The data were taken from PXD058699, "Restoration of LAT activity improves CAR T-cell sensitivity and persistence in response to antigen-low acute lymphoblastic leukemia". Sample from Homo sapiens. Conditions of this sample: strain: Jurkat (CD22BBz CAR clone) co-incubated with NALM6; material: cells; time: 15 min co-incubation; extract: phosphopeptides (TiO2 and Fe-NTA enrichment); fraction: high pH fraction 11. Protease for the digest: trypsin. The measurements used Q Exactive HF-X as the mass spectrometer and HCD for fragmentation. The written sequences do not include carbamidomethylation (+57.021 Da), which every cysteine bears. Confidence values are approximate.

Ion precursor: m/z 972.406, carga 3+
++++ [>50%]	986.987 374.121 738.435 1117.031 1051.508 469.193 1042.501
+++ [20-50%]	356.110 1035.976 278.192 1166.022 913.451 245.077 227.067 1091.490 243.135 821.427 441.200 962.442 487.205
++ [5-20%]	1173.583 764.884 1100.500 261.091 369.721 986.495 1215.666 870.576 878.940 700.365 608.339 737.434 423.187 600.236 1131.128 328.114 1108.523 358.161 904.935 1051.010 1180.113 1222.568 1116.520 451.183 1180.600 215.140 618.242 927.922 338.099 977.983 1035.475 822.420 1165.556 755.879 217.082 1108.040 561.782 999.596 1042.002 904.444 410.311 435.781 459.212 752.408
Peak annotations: 278.192 [y2 +PR(+6)]; 410.311 [y3 +K(+4)]; 738.435 [y6 +PCA]; 369.721 [y6^2]; 435.781 [y7^2 +K(+4)]; 999.596 [y8 +E]; 1215.666 [y10 +SE]; 608.339 [y10^2]; 927.922 [y15^2]; 245.077 [b2 +ED]; 374.121 [b3 +E]; 487.205 [b4 +L]; 618.242 [b5 +M]; 700.365 [y12-98^2]; 764.884 [y13-98^2]; 821.427 [y14-98^2]; 878.940 [y15-98^2]; 962.442 [y16-98^2]; 1035.976 [y17-98^2]; 1100.500 [y18-98^2]; 1166.022 [y19-98^2]; 1222.568 [y20-98^2]; 227.067 [b2-18]; 356.110 [b3-18]; 469.193 [b4-18]; 600.236 [b5-18]; 217.082 [a2]; 459.212 [a4]; 215.140 [int EL-28]; 243.135 [int EL]; 261.091 [int ME]; 358.161 [int DEL]
Best hit: EDELMEFS(ph)DLES(ph)DSEEK(+4)PCAK(+4)PR(+6)
Estimated confidence: 0.99
PTMs: phosphorylation on S8, phosphorylation on S12, a SILAC label on K17, a SILAC label on K21 and a heavy SILAC label on R23
Theoretical neutral mass: 2914.1874 Da
Share of listed intensity explained: 55%
Backbone bonds with an ion: 11 of 22
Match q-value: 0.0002
Source protein: Chromodomain-helicase-DNA-binding protein 7 (CHD7, Q9P2D1)
Protein's organism: Homo sapiens
Observed mass: 2914.196 Da